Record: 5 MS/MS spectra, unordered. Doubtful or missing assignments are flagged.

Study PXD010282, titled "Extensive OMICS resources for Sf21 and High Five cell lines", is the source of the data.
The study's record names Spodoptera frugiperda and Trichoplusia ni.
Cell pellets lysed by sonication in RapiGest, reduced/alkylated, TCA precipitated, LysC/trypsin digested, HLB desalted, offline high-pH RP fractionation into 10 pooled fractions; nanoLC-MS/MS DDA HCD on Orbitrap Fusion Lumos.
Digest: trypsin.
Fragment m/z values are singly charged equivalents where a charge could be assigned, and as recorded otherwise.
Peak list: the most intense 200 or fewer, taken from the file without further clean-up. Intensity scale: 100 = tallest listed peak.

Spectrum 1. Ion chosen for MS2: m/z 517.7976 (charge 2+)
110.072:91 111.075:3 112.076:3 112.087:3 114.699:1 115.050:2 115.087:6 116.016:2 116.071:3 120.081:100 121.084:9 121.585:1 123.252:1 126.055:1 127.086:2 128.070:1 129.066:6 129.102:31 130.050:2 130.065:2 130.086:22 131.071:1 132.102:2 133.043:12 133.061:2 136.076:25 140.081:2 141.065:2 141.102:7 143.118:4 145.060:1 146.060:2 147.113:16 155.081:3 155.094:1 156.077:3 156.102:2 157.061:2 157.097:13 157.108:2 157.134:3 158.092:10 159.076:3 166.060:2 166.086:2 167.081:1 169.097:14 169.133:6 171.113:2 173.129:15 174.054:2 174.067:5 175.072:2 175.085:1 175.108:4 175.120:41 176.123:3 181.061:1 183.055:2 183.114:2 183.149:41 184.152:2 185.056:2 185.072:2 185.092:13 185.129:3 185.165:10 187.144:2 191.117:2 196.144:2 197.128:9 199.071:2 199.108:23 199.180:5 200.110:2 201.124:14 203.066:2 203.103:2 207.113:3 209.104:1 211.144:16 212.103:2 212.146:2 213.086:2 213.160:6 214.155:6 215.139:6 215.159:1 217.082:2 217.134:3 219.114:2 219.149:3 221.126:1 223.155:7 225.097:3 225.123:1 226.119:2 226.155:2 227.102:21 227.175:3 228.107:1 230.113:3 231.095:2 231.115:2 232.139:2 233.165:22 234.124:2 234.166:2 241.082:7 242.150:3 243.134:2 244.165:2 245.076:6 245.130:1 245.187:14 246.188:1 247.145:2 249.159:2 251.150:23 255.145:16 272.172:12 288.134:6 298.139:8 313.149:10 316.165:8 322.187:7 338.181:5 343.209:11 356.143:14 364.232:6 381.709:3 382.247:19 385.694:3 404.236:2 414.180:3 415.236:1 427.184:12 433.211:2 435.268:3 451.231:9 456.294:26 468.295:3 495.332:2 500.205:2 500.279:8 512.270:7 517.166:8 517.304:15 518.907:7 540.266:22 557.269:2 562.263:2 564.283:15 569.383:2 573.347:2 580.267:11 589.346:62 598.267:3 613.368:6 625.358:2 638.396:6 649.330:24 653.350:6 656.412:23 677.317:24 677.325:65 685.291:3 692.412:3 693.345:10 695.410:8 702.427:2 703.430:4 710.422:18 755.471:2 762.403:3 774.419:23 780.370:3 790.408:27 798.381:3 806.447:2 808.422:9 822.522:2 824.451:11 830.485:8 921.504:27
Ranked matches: none found

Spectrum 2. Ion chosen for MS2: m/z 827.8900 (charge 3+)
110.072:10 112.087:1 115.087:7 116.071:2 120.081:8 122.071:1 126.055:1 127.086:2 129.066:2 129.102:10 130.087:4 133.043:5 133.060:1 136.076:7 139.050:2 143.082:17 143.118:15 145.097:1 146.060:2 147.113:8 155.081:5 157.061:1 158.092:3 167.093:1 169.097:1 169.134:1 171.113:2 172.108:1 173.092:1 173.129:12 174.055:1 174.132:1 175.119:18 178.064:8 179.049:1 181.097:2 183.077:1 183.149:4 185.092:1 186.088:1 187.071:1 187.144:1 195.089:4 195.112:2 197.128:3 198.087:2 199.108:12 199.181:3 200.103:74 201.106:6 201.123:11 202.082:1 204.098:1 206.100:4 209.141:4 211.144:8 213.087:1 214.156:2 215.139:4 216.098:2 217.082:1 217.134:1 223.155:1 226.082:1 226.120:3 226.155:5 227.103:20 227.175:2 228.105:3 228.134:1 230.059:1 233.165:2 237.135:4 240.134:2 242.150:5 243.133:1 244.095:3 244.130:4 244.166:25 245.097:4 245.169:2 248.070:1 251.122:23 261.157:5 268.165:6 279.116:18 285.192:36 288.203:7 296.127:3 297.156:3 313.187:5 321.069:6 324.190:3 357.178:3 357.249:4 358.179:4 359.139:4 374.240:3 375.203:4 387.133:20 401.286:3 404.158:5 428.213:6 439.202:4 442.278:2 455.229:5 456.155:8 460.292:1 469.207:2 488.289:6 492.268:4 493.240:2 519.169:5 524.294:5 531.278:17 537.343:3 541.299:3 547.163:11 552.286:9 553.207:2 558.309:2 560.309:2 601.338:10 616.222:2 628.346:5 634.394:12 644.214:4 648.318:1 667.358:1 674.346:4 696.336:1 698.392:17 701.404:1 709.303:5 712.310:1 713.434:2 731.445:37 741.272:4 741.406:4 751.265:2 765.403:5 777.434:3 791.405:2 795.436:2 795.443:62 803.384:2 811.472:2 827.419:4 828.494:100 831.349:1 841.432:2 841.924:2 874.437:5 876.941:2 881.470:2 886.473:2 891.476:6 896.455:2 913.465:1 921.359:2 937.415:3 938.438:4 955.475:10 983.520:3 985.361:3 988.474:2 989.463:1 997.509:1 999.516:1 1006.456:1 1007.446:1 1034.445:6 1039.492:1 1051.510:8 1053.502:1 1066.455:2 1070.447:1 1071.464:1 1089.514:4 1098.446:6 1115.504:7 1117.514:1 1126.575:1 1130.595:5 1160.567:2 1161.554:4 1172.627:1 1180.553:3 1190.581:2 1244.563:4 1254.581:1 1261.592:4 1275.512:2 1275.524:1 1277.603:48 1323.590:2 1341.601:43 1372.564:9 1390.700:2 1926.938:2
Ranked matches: unknown

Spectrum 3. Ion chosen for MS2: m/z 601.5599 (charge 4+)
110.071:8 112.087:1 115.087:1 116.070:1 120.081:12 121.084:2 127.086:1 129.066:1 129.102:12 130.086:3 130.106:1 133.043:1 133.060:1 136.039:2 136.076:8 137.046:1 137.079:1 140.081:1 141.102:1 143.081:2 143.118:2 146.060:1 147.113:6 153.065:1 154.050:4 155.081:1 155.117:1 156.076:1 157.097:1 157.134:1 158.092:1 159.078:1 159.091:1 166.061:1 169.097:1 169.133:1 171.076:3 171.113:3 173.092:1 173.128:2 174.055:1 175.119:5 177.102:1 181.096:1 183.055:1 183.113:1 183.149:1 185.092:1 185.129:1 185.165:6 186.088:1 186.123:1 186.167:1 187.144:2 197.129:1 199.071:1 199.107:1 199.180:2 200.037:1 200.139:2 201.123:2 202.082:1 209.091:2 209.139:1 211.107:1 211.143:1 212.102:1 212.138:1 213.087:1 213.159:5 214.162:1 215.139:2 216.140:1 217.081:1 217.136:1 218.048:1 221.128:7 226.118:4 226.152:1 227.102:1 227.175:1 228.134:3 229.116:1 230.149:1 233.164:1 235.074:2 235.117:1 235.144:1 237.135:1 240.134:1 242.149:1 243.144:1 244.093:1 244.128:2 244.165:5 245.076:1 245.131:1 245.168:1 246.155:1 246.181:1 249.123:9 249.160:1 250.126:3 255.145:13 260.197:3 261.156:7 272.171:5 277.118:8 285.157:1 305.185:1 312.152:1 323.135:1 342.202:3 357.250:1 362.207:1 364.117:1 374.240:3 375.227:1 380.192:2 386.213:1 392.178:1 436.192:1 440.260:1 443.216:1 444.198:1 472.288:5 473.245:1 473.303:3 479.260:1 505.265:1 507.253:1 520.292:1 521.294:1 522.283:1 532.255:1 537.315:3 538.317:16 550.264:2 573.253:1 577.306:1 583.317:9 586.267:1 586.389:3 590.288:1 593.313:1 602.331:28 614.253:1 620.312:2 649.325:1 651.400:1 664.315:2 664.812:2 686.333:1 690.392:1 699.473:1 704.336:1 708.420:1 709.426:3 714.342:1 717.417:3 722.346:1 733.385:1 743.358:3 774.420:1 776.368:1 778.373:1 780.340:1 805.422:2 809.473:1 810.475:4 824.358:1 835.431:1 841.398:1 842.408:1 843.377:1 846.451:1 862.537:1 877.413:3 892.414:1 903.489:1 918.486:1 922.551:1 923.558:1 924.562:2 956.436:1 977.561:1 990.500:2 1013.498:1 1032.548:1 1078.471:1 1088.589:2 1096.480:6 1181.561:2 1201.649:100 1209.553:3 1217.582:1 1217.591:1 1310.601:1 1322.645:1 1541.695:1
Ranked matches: {"SM[Oxidation]ELHVENLDNKDYLLVINK": "probable, 90%"}
Peak labels: imm H 110.071 | y1-H2O 129.102 | y1-NH3 130.086 | y1-H2O iso1 130.106 | imm Y 136.076 | imm Y iso1 137.079 | y1 147.113 | b2-CH4SO 171.076 | b2 235.074 | y2-H2O 243.144 | y2-NH3 244.128 | y2-NH3 iso1 245.131 | y2 261.156 | b3 364.117 | y3 374.240 | y4 473.303 | y13+++ 521.294 | b5-CH4SO 550.264 | a5 586.267 | y5 586.389 | b5 614.253 | b6-CH4SO 649.325 | y6 699.473 | b7-CH4SO 778.373 | b7-H2O 824.358 | y7 862.537 | b8-CH4SO 892.414 | y8 977.561 | b13 1541.695

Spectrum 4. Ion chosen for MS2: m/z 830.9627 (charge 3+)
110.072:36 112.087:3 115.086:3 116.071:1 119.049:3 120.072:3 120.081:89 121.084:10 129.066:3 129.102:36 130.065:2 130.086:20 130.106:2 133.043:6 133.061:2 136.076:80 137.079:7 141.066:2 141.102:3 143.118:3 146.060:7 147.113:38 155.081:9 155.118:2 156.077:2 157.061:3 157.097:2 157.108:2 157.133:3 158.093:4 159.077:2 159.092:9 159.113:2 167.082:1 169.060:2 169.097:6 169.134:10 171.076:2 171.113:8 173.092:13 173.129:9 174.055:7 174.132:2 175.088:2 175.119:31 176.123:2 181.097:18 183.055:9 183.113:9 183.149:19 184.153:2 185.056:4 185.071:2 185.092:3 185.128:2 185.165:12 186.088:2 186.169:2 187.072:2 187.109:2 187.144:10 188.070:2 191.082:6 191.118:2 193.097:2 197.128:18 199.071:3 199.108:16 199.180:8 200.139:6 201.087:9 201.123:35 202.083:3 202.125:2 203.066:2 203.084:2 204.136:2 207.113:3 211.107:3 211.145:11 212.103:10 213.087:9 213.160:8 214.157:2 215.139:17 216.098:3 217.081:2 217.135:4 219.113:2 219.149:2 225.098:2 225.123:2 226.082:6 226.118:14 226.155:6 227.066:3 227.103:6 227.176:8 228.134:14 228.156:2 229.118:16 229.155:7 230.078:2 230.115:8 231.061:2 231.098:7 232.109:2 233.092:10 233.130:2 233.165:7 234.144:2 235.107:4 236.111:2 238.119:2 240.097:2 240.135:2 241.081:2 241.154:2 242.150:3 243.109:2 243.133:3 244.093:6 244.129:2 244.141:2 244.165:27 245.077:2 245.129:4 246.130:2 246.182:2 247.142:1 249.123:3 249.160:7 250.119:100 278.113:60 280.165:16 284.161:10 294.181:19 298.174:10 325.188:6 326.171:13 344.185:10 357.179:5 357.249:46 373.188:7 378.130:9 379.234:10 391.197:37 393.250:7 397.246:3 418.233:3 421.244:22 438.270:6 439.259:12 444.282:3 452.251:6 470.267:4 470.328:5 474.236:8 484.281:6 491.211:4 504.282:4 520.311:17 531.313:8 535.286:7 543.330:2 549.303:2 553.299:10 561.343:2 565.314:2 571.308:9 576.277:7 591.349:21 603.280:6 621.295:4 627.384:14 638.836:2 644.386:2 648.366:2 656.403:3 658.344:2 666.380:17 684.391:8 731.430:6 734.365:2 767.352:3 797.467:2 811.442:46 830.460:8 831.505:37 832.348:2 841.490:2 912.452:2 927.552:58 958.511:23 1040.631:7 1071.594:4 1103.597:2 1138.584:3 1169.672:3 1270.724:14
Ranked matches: unknown

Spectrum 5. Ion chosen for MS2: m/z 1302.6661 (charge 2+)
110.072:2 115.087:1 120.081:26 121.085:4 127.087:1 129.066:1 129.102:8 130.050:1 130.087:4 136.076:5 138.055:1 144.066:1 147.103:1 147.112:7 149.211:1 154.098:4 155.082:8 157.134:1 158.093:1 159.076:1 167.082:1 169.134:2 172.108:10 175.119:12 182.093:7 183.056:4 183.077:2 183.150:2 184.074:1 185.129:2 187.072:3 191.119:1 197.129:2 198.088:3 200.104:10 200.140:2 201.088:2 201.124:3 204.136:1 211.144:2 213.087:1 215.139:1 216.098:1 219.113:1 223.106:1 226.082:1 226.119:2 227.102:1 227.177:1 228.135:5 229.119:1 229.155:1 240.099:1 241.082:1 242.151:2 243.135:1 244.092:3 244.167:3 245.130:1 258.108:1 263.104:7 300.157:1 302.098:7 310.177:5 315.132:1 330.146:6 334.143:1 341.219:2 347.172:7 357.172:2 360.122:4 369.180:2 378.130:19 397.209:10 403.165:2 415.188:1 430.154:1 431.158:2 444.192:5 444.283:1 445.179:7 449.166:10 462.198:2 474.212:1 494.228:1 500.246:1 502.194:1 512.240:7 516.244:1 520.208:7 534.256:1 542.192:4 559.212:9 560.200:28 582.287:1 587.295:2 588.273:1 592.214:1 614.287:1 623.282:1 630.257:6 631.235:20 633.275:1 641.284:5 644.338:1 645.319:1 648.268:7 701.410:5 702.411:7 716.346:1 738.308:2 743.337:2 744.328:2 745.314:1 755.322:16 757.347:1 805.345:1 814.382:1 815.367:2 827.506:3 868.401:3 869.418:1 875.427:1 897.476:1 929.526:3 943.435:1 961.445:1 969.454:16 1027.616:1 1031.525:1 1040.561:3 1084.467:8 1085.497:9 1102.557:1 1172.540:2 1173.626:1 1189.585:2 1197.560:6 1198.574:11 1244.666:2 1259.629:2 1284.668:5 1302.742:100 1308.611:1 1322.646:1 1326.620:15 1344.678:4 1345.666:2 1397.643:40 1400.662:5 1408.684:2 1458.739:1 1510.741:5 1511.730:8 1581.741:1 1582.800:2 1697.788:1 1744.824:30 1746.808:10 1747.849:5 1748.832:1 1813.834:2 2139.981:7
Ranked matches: no confident match